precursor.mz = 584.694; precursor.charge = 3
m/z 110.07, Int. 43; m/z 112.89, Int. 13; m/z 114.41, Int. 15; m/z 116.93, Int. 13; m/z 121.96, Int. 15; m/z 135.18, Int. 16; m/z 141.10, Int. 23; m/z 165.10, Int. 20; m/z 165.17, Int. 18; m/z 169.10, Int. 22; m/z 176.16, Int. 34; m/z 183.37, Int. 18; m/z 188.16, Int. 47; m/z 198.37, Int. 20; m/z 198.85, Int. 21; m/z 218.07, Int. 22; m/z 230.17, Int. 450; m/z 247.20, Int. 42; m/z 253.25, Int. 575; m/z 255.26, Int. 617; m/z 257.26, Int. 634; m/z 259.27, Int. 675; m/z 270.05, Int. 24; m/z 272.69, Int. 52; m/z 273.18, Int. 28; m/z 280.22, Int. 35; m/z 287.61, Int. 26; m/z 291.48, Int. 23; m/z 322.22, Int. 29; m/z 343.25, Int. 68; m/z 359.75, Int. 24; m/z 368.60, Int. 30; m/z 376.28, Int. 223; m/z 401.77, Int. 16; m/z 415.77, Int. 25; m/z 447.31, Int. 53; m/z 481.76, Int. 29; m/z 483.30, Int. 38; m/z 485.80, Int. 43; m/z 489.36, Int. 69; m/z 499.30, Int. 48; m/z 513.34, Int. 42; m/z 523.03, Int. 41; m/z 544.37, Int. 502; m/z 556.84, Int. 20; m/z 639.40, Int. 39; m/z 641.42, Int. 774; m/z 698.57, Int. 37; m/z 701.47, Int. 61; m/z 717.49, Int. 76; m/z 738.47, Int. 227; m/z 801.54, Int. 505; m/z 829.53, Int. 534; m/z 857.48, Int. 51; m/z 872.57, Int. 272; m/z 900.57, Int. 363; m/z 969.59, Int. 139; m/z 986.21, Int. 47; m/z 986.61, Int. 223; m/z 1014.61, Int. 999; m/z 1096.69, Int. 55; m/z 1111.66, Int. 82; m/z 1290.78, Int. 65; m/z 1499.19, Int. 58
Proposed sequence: [+229.1629]-K[+229.1629]NQANPPPAK[+229.1629]
Reliability: 99%
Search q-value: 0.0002
From protein: Heme-binding protein 2-like (KIW84_044210, A0A9D4XHW4)
Residues: 121-130
Neutral mass: 1751.060 Da
Residues the ladder does not order: K1-N2
Peaks accounted for: 376.28 [y1]; 447.31 [y2]; 544.37 [y3]; 272.69 [y3 2+]; 641.42 [y4]; 738.47 [y5]; 701.47 [b2]; 829.53 [b3]; 900.57 [b4]; 1014.61 [b5]; 1111.66 [b6]; 499.30 [b5-NH3 2+]; 801.54 [a3]; 872.57 [a4]; 986.61 [a5]; 141.10 [internal PA-CO]; 169.10 [internal PA]; 230.17 [tag ion]

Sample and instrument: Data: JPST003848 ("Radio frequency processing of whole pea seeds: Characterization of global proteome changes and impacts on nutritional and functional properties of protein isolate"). The sample was taken from Lathyrus oleraceus subsp. oleraceus. Sample details: material: seed protein isolate. Protein cleavage by trypsin. Instrument = Q Exactive.